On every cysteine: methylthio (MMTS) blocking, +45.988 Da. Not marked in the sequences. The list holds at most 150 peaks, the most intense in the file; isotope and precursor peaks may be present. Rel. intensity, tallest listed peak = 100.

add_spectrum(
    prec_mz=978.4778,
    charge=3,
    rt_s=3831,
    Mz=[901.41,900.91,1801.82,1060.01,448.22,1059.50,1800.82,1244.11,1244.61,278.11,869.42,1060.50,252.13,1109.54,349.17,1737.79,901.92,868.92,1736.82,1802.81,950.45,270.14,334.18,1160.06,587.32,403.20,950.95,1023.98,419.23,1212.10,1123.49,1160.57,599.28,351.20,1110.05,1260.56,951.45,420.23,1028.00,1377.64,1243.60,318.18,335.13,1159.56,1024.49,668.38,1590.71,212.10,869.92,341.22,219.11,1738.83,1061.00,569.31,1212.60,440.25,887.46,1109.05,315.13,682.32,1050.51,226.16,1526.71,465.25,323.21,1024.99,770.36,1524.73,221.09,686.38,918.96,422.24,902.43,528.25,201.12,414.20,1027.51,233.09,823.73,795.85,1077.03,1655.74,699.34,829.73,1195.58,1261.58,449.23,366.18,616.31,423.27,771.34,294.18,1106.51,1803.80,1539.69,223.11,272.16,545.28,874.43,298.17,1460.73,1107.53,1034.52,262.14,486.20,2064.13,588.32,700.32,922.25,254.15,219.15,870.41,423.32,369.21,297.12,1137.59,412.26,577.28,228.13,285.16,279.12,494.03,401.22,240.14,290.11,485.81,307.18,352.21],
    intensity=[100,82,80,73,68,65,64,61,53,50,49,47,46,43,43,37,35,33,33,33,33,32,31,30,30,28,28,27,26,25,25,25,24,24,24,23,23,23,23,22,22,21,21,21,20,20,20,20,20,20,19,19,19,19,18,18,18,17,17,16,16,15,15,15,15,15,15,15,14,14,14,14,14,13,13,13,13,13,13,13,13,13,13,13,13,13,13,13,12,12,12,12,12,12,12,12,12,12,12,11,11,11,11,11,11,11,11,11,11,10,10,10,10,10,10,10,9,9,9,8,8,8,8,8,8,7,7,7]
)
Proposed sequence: IGYNPATVAFVPISGWHGDNM[Oxidation]LEVSDK
Probability correct: 99%
Modified residues: oxidation on M21
Molecular formula: C132H197N33O41S
Theoretical neutral mass: 2932.4065 Da
Mass error: +1.7 ppm
Share of listed intensity explained: 65%
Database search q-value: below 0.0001
Protein match: Elongation factor 1-alpha (LOC103514985, A0A1S3DCE5)
Residues: 181-207
Organism: Diaphorina citri
Observed mass: 2932.412 Da
Order not shown by the fragments: I1-Y3, P12-I13, S14-W16, G18-L22, D26-K27
Peaks accounted for: 252.13 internal PAT-H2O, 254.15 internal ATV-H2O, 262.14 y2, 270.14 internal PAT, 272.16 internal ATV, 298.17 internal PIS, 318.18 internal VAF, 334.18 b3, 335.13 internal GYN, 349.17 y3, 369.21 internal PATV, 419.23 internal TVAF, 420.23 a4, 440.25 internal PATVA, 448.22 b4, 449.23 b4 13C, 528.25 b5-NH3, 545.28 b5, 577.28 y5, 587.32 internal PATVAF, 588.32 internal PATVAF 13C, 599.28 b6-NH3, 616.31 b6, 699.34 b7-H2O, 700.32 b7-NH3, 795.85 y14 2+, 868.92 y16-CH4SO 2+, 869.42 y16-CH4SO 2+ 13C, 869.92 y16-CH4SO 2+ 13C2, 870.41 y16-CH4SO 2+ 13C3, 887.46 b9, 900.91 y16 2+, 901.41 y16 2+ 13C, 950.45 y17 2+, 950.95 y17 2+ 13C, 951.45 y17 2+ 13C2, 1023.98 y18 2+, 1024.49 y18 2+ 13C, 1024.99 y18 2+ 13C2, 1027.51 y19-CH4SO 2+, 1028.00 y19-CH4SO 2+ 13C, 1034.52 b10, 1050.51 y19-H2O 2+, 1059.50 y19 2+, 1060.01 y19 2+ 13C, 1060.50 y19 2+ 13C2, 1061.00 y19 2+ 13C3, 1077.03 y20-CH4SO 2+, 1109.05 y20 2+, 1109.54 y20 2+ 13C, 1110.05 y20 2+ 13C2, 1123.49 y10, 1159.56 y21 2+, 1160.06 y21 2+ 13C, 1243.60 b23 2+, 1244.11 b23 2+ 13C, 1244.61 b23 2+ 13C2, 1260.56 y11, 1590.71 y14, 1736.82 y16-CH4SO, 1800.82 y16, 1801.82 y16 13C, 1802.81 y16 13C2

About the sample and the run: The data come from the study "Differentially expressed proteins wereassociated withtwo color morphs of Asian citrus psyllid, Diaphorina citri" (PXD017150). Taxon: Diaphorina citri. Protein cleavage by trypsin. The mass spectrometer was Q Exactive.